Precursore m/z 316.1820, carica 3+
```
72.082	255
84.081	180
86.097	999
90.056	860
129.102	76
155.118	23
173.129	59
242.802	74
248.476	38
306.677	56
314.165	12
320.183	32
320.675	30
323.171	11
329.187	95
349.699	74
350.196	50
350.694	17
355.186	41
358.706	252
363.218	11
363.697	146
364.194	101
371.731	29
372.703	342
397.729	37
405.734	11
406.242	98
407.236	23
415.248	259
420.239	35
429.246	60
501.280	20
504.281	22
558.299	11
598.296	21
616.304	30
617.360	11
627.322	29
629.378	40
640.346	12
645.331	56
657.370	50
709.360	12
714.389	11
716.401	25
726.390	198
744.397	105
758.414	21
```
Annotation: 90.056: y1 +A; 501.280: b4; 558.299: b5 +G; 657.370: b6 +V; 329.187: b6^2; 744.397: b7 +S; 372.703: b7^2; 429.246: b8^2 +L; 640.346: b6-NH3; 320.183: b6-H2O^2; 320.675: b6-NH3^2; 726.390: b7-H2O; 363.697: b7-H2O^2; 364.194: b7-NH3^2; 420.239: b8-H2O^2; 629.378: a6; 716.401: a7; 72.082: immonium V; 84.081: immonium K-NH3; 86.097: immonium L/I
Candidate sequences:
1) KERSGVSLA | secure, 99%
Monoisotopic mass: 945.5243 Da | Share of listed intensity explained: 71% | Backbone bonds with an ion: 5 of 8 | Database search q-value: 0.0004 | Precursor neutral mass: 945.524 Da

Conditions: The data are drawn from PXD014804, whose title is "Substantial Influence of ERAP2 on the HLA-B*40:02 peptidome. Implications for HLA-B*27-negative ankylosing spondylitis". The sample was prepared from Homo sapiens. Recorded for this sample: strain: HMy2.C1R transfected with HLA-B*40:02; material: B lymphoblastoid cells; extract: HLA class I-bound peptides (W6/32 immunoaffinity, acid elution). No protease digestion was performed before the peptides were measured. Peptides were fragmented with HCD and the spectra were recorded on Q Exactive.